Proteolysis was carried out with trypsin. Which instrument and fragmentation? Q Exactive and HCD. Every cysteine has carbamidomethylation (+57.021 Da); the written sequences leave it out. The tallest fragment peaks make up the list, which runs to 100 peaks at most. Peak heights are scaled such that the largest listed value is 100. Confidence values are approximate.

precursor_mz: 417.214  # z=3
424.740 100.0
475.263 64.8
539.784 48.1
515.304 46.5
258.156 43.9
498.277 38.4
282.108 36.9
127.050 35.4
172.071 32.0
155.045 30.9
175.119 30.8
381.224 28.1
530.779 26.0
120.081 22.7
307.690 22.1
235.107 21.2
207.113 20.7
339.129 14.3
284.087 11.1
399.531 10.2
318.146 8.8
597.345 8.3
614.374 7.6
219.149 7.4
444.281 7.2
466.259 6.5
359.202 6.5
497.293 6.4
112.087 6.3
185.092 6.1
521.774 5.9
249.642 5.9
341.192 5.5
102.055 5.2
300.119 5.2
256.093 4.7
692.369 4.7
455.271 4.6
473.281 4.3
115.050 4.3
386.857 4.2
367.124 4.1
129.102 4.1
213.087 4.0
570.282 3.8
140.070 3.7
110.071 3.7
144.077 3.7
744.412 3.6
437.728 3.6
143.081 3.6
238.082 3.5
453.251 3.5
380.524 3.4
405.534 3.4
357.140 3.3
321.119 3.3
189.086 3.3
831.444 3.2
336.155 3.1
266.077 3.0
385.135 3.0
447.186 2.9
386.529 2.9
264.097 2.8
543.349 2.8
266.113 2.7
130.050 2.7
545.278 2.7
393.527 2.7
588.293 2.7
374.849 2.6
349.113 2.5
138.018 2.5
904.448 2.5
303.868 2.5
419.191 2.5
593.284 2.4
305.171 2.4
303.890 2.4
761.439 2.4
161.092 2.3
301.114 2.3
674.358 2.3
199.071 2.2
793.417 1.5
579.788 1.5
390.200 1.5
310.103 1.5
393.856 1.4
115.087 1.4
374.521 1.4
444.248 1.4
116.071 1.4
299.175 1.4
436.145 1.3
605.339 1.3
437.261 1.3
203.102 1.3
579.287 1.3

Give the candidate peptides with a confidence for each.
GNETSFVPSRR (0.99)

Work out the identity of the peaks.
{"424.740": "y7 2+", "475.263": "y8 2+", "539.784": "y9 2+", "515.304": "y4", "258.156": "y4 2+", "498.277": "y4-NH3", "172.071": "b2", "155.045": "b2-NH3", "175.119": "y1", "381.224": "y6 2+", "530.779": "y9-H2O 2+", "120.081": "imm(F)", "307.690": "y5 2+", "235.107": "internal SF", "207.113": "internal SF-CO", "284.087": "b3-NH3", "318.146": "internal TSF-H2O", "597.345": "y5-NH3", "614.374": "y5", "466.259": "y8-H2O 2+", "497.293": "y4-H2O", "112.087": "imm(R-NH3)", "185.092": "internal PS", "249.642": "y4-NH3 2+", "341.192": "internal PSR", "102.055": "imm(E)", "144.077": "a2", "744.412": "y6-NH3", "189.086": "internal TS", "831.444": "y7-NH3", "336.155": "internal TSF", "385.135": "b4-NH3", "588.293": "y10-NH3 2+", "761.439": "y6", "161.092": "internal TS-CO", "301.114": "b3", "299.175": "y5-NH3 2+"}

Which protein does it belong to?
Myosin-11 (MYH11, P35749), residues 1931 to 1941.

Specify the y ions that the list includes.
y1, y4, y5, y6, y7, y8 and y9.

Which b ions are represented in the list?
b2 and b3.

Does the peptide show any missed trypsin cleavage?
Yes, 1; the enzyme did not cut after R10.